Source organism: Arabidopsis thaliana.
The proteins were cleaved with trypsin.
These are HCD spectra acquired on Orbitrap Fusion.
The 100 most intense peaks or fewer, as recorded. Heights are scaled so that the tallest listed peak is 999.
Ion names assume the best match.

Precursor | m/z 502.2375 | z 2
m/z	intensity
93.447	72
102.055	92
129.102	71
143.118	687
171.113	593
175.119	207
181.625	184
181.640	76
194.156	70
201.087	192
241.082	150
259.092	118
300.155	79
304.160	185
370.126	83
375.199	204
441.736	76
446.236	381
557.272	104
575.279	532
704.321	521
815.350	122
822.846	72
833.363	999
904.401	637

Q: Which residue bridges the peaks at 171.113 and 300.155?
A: Gap 129.042: glutamate (E), residue mass 129.043.

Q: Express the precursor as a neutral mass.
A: 1002.460 Da, obtained as 2 × (m/z − 1.00728).

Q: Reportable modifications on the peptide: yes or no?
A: None to report.

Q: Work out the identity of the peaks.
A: 102.055 = Imm-E; 143.118 = a2; 171.113 = b2; 175.119 = y1; 201.087 = int. AE; 241.082 = int. EE-H2O; 259.092 = int. EE; 300.155 = b3; 304.160 = y2; 375.199 = y3; 446.236 = y4; 557.272 = y5-H2O; 575.279 = y5; 704.321 = y6; 815.350 = y7-H2O; 833.363 = y7; 904.401 = y8

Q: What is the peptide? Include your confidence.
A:
* VAEEEAAER (almost certain, 99%)

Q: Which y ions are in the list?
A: y1, y2, y3, y4, y5, y6, y7 and y8.

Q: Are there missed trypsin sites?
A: No missed cleavages.